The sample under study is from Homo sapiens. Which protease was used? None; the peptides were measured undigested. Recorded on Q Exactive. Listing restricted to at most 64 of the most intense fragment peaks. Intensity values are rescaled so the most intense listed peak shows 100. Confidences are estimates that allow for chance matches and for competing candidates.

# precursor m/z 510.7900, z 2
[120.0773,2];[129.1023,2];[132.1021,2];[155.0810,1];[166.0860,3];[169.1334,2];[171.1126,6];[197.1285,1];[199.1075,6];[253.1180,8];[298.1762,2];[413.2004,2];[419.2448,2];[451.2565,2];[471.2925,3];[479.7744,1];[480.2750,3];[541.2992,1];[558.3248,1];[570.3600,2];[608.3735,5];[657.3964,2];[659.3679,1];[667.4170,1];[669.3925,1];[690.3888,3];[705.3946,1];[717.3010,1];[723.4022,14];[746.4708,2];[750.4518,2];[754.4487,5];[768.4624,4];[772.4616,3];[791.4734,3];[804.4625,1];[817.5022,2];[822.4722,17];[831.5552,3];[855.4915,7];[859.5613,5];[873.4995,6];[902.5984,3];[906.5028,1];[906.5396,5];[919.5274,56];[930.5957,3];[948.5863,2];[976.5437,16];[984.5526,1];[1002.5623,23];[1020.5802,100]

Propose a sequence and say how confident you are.
TPVDKKVSF [99%]

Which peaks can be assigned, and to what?
y1 166.09; int PV-CO 169.13; a2 171.11; int PV 197.13; b2 199.11; y2 253.12; b3 298.18; b4 413.20; b8-H2O 2+ 419.24; y8-H2O 2+ 451.26; int VDKK 471.29; b5 541.30; y5 608.37; int PVDKKV 667.42; b6 669.39; y6-H2O 705.39; y6 723.40; b7-H2O 750.45; b7 768.46; y7-H2O 804.46; y7 822.47; b8 855.49; y8 919.53

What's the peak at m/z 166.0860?
The ion at m/z 166.0860 is y1, corresponding to the last residue (F), charge 1+.